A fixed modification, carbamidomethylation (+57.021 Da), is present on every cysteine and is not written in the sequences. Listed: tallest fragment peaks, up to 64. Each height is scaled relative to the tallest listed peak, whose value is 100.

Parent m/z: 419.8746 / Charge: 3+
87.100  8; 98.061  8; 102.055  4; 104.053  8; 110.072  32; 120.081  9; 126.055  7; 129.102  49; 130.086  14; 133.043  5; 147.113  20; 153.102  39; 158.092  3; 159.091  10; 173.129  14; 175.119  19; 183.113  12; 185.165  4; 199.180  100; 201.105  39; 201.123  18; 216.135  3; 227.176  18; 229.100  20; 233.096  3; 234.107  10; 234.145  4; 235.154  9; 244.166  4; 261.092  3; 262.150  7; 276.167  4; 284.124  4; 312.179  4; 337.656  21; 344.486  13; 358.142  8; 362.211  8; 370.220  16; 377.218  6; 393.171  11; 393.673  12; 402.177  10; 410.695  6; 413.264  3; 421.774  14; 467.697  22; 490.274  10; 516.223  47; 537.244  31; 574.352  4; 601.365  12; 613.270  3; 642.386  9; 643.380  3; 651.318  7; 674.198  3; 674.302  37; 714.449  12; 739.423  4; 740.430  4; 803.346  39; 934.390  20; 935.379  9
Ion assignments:
| m/z | ion |
|---|---|
| 175.119 | y1 |
| 276.167 | y2 |
| 377.218 | y3 |
| 537.244 | y4 |
| 674.302 | y5 |
| 337.656 | y5^2 |
| 803.346 | y6 |
| 402.177 | y6^2 |
| 934.390 | y7 |
| 467.697 | y7^2 |
| 516.223 | y8^2 |
| 344.486 | y8^3 |
| 227.176 | b2 |
| 158.092 | y1-NH3 |
| 393.171 | y6-H2O^2 |
| 199.180 | a2 |
| 201.105 | int PM-CO |
| 229.100 | int PM |
| 233.096 | int ME-CO |
| 261.092 | int ME |
| 358.142 | int PME |
| 102.055 | imm E |
| 104.053 | imm M |
| 110.072 | imm H |
| 133.043 | imm C(cam) |
Possible peptides:
#1 LIPMEHCTTR [very high, 99%]
Formula: C52H88N16O16S2
Calculated mass: 1256.6006 Da
Bond coverage: 8 of 9
Neutral mass: 1256.602 Da
Order not fixed by the main ion series: none

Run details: Material from Homo sapiens was analysed. Sample details: material: peripheral blood mononuclear cell nuclear extract; treatment: none (nuclear proteome); extract: nuclear extract, FASP digest; method: label-free, SAX fractionation; fraction: SAX pH 11. Fragmented using HCD.